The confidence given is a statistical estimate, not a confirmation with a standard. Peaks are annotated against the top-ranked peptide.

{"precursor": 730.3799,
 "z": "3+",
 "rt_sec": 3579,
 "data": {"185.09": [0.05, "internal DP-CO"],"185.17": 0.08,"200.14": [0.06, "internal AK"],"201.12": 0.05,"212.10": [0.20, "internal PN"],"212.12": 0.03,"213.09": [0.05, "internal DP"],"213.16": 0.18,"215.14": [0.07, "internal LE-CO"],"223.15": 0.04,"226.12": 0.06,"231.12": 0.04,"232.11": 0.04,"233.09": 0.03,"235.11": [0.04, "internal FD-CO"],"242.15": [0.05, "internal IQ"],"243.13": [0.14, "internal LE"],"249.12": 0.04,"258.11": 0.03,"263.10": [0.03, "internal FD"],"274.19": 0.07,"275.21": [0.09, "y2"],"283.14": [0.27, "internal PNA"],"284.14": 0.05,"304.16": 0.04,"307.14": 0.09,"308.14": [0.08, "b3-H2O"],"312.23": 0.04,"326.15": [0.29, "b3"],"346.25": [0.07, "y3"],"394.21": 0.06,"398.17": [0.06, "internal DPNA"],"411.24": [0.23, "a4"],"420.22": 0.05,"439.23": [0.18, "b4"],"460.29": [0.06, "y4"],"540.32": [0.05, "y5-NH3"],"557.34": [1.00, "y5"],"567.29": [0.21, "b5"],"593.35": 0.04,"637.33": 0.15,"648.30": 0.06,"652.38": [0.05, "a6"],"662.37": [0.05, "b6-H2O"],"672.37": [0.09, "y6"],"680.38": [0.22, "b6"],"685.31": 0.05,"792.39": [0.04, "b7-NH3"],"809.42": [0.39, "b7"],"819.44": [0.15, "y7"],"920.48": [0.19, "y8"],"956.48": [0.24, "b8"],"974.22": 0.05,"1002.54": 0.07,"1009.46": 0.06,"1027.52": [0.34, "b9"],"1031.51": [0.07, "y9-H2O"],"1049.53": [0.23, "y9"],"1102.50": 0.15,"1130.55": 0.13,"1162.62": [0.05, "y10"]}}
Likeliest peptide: TSHIQLEFAIETFDPNAKK
Estimated confidence: very high, 99%
Matched intensity: 75%
Backbone bonds with an ion: 15 of 18
Source protein: Paraflagellar rod protein 2C (LMXM_16_1430, E9AQV6)
Position in protein: 542-560
Precursor neutral mass: 2188.118 Da

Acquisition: Taxon: Leishmania mexicana MHOM/GT/2001/U1103. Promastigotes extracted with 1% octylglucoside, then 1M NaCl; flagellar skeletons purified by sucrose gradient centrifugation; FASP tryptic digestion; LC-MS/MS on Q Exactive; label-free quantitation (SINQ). Experimental condition: strain: MHOM/GT/2001/U1103 Cas9 T7; material: flagellar skeletons (axonemes) of promastigotes; genotype: parental (Cas9 T7); extract: detergent- and salt-insoluble flagellar skeleton fraction. Enzyme: trypsin. The instrument was Q Exactive, and the fragmentation method was HCD.